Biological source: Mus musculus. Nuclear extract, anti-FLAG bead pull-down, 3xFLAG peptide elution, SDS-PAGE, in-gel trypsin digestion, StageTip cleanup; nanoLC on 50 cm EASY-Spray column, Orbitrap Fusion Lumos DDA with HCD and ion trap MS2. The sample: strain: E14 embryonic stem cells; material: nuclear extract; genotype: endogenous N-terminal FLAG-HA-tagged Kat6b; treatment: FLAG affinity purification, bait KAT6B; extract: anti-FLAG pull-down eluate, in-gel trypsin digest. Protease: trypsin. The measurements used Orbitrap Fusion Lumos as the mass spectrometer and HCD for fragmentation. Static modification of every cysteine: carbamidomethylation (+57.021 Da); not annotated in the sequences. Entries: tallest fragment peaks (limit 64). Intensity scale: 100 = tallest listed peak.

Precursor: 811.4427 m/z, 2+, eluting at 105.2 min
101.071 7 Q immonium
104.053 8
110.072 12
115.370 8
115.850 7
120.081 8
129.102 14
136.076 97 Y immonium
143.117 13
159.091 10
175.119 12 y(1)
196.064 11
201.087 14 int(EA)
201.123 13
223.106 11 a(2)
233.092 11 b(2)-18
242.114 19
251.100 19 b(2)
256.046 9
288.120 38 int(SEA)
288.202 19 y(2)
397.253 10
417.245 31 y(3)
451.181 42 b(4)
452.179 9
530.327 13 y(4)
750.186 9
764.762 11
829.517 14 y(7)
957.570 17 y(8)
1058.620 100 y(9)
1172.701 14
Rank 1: YSEAITQSVLIELR
Match probability: 99%
PTMs: none
Molecular formula: C72H120N18O24
Calculated monoisotopic mass: 1620.8723 Da
Share of listed intensity explained: 70%
Source protein: Nucleolar pre-ribosomal-associated protein 1 (Urb1, Q571H0)
Protein's organism: Mus musculus
Precursor neutral mass: 1620.871 Da